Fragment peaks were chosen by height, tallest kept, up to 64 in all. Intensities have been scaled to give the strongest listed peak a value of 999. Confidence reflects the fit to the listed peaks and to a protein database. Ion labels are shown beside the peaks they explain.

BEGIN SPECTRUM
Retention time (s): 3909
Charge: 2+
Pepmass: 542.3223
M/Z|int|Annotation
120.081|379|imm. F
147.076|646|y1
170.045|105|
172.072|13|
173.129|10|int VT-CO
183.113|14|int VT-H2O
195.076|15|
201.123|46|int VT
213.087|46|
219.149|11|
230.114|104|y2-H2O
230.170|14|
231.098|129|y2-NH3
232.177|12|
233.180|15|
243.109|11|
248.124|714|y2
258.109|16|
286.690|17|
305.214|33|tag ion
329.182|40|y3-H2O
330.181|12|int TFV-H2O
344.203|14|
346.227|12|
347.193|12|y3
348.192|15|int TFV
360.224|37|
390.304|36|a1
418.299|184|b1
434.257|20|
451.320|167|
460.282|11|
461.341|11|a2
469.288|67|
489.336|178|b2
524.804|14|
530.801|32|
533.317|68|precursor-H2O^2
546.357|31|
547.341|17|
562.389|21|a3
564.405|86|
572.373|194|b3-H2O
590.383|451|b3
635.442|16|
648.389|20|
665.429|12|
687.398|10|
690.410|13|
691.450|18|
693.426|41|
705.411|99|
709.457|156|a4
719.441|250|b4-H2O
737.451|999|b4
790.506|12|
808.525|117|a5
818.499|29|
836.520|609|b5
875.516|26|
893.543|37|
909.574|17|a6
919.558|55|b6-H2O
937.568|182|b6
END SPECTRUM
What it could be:
1. (tmtpro)-LATFVTQ | almost certain
Modifications: a TMTpro tag on the N-terminus
Chemical formula: C44[13C]7H83N9[15N]2O14
Monoisotopic mass: 1082.6297 Da
Precursor mass error: +0.4 ppm
Matched intensity: 84%
Protein match: Exportin-7 (Xpo7, Q9EPK7)
Species: Mus musculus
Stretches of unproven order: none

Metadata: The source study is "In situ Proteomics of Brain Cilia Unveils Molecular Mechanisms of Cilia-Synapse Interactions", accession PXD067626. The material is from Mus musculus. Sample details: extract: streptavidin-enriched biotinylated proteins; fraction: fraction 8. Proteolysis was carried out with trypsin. Fragmentation type: HCD.